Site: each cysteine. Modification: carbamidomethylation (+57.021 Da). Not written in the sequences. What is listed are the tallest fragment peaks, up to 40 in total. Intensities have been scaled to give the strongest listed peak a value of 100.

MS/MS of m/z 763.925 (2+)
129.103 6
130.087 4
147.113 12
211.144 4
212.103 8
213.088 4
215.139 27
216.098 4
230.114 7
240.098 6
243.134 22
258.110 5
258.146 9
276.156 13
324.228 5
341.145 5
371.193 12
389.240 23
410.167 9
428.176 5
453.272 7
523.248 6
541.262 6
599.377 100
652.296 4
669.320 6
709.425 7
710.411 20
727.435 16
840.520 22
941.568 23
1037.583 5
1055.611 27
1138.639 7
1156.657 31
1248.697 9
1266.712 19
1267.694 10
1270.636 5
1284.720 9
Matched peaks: 147.113 -> y1 +K, 276.156 -> y2 +E, 389.240 -> y3 +L, 599.377 -> y5 +PI, 727.435 -> y6 +Q, 840.520 -> y7 +L, 941.568 -> y8 +T, 1055.611 -> y9 +N, 1156.657 -> y10 +T, 1284.720 -> y11 +Q, 243.134 -> b2 +LE, 371.193 -> b3 +Q, 129.103 -> y1-H2O, 130.087 -> y1-NH3, 258.146 -> y2-H2O, 709.425 -> y6-H2O, 710.411 -> y6-NH3, 1138.639 -> y10-H2O, 1266.712 -> y11-H2O, 1267.694 -> y11-NH3, 669.320 -> b6-H2O, 215.139 -> a2, 211.144 -> int. PI, 212.103 -> int. QT-H2O, 216.098 -> int. TN, 230.114 -> int. QT, 240.098 -> int. EQ-H2O, 258.110 -> int. EQ, 324.228 -> int. PIL, 453.272 -> int. PILE
Likeliest peptide: LEQTNTLQPILEK
ID confidence: 0.99
Lower-ranked matches: none in contention
Mods: none
Elemental formula: C67H115N17O23
Matched intensity: 89%
Protein: Anthranilate phosphoribosyltransferase (trpD, A0A3R8Z0A7)
Location: 194-206
Protein's organism: Enterobacter cloacae
Precursor neutral mass: 1525.835 Da
Order taken from the database: L1-E2, P9-I10

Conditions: Derived from Enterobacter cloacae. Sample details: strain: ATCC 23355; material: cell lysate; extract: streptavidin enrichment of click-labelled proteins. For digestion, trypsin was used. The peptides were measured on Q Exactive Plus. The peak lists were processed by MaxQuant, which moves fragments of known charge to their 1+ m/z.